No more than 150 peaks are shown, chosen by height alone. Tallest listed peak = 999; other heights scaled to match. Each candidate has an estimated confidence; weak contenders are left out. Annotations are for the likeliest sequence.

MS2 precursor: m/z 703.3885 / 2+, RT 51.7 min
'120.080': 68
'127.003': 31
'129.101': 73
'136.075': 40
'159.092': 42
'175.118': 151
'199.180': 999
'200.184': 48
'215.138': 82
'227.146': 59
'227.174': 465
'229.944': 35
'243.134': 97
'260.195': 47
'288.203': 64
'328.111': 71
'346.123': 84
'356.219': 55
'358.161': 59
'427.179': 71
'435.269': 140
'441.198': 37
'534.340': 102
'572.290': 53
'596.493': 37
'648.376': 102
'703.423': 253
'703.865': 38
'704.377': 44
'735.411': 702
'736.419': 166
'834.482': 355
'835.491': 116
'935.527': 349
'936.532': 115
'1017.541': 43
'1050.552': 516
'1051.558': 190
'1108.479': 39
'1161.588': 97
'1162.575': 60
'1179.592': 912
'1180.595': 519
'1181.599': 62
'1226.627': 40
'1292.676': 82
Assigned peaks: 175.118: y1 | 288.203: y2 | 435.269: y3 | 534.340: y4 | 648.376: y5 | 735.411: y6 | 834.482: y7 | 935.527: y8 | 1050.552: y9 | 1179.592: y10 | 1292.676: y11 | 227.174: b2 | 356.219: b3 | 572.290: b5 | 1161.588: y10-18 | 1162.575: y10-17 | 199.180: a2 | 215.138: internal LE-28 | 243.134: internal LE | 328.111: internal EDT-18 | 346.123: internal EDT | 358.161: internal LED | 120.080: Imm-F | 200.184: a2 13C | 736.419: y6 13C | 835.491: y7 13C | 936.532: y8 13C | 1051.558: y9 13C | 1180.595: y10 13C | 1181.599: y10 13C2
Candidates, best first:
#1 LLEDTVSNVFLR, probability 99%
Chemical formula: C63H104N16O20 | Precursor error: +0.8 ppm | Bonds covered: 11 of 11 | Protein: Ubiquitin conjugation factor E4 ufd-2 (ufd-2, Q09349) | Position in protein: 175-186 | Taxon: Caenorhabditis elegans | Measured neutral mass: 1404.762 Da | Residues whose order the peaks leave open: none

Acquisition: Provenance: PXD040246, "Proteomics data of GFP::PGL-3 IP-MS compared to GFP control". Sample source (organism): Caenorhabditis elegans. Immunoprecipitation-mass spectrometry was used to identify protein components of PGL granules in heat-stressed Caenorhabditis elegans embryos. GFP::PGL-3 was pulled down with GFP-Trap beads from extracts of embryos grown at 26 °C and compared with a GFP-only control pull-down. Recorded for this sample: material: embryos; treatment: heat stress (26 °C); extract: GFP-Trap immunoprecipitation. Protease used: trypsin. The instrument in this experiment was Orbitrap Exploris 480; ions were fragmented by HCD.